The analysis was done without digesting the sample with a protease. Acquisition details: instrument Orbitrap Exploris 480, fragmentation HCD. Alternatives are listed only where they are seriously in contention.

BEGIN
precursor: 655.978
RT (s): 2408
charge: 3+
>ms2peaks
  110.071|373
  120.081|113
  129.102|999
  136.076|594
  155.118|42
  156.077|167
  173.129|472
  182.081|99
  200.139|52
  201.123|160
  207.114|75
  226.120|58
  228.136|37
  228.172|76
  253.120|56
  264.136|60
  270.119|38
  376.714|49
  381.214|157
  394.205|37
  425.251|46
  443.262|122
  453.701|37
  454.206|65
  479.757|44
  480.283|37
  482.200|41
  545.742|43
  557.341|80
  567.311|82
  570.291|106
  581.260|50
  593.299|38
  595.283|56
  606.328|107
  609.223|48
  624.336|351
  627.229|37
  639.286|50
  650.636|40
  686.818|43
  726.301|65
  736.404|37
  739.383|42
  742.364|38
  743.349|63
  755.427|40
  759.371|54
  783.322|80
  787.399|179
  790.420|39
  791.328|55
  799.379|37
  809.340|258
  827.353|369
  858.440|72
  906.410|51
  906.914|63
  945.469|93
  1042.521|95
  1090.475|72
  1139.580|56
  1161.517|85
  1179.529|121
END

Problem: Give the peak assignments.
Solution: imm(H) at 110.071, imm(Y) at 136.076, a(2) at 173.129, y(1) at 182.081, internal-KA at 200.139, b(2) at 201.123, internal-VK at 228.172, y(2) at 253.120, y(3) at 381.214, y(7)(2+) at 394.205, b(9)-18(2+) at 453.701, y(4) at 480.283, b(11)-18(2+) at 545.742, y(5) at 567.311, y(11)(2+) at 570.291, b(12)-18(2+) at 581.260, y(6)-18 at 606.328, y(6) at 624.336, b(7) at 726.301, y(7) at 787.399, b(8)-18 at 809.340, b(8) at 827.353, y(8) at 858.440, y(9) at 945.469, y(10) at 1042.521, b(11)-18 at 1090.475, y(11) at 1139.580, b(12)-18 at 1161.517, b(12) at 1179.529

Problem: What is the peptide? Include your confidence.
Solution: {"SLEGDHSTPPSAYGSVKAY": "99%"}